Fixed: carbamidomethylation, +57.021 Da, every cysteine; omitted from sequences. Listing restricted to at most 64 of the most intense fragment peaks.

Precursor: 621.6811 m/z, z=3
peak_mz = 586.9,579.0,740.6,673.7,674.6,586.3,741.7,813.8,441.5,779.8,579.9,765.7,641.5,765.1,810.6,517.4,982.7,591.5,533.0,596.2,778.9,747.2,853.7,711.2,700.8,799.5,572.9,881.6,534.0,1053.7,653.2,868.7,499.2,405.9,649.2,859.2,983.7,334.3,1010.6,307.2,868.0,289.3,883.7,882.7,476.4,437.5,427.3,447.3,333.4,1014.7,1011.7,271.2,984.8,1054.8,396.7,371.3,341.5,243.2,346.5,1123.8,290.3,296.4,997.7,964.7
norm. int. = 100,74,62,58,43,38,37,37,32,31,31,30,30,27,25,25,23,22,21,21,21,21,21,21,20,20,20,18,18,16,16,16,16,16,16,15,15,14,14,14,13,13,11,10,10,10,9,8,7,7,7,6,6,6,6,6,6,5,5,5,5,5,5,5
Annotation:
- y2-H2O, 289.3
- y2, 307.2
- y6²⁺, 405.9
- b7²⁺, 427.3
- y7²⁺, 441.5
- y4, 517.4
- y14³⁺, 579.0
- b10-H2O²⁺, 586.9
- b10²⁺, 596.2
- b5, 641.5
- y5 or b11²⁺, 673.7
- b6, 740.6
- b6 M+1, 741.7
- b13²⁺, 778.9
- y6, 810.6
- b7, 853.7
- b14²⁺, 859.2
- y14²⁺, 868.0
- y7, 881.6
- y7 M+1, 882.7
- b8-H2O, 964.7
- b8, 982.7
- b8 M+1, 983.7
- y8, 1010.6
- y8 M+1, 1011.7
- b9, 1053.7
- b9 M+1, 1054.8
- y9, 1123.8
Possible peptides:
  ERLELVLEAHRPICK	99%
PTMs: only the fixed ones
Molecular formula: C81H139N25O23S
Calculated monoisotopic mass: 1862.0196 Da
Bonds covered: 10 of 14
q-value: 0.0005
Residues whose order the peaks leave open: R2-L5, P12-I13

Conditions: The origin of the sample is Homo sapiens. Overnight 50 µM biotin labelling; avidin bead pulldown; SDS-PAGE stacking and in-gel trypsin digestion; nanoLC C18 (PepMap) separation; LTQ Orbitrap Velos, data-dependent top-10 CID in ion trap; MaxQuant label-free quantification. Recorded for this sample: strain: MDA-MB-231; material: cells; extract: avidin pulldown of biotinylated proteins. Proteolytic enzyme: trypsin. Acquisition was done on LTQ Orbitrap Velos. Fragment masses are of low resolution, good to about 0.5 m/z.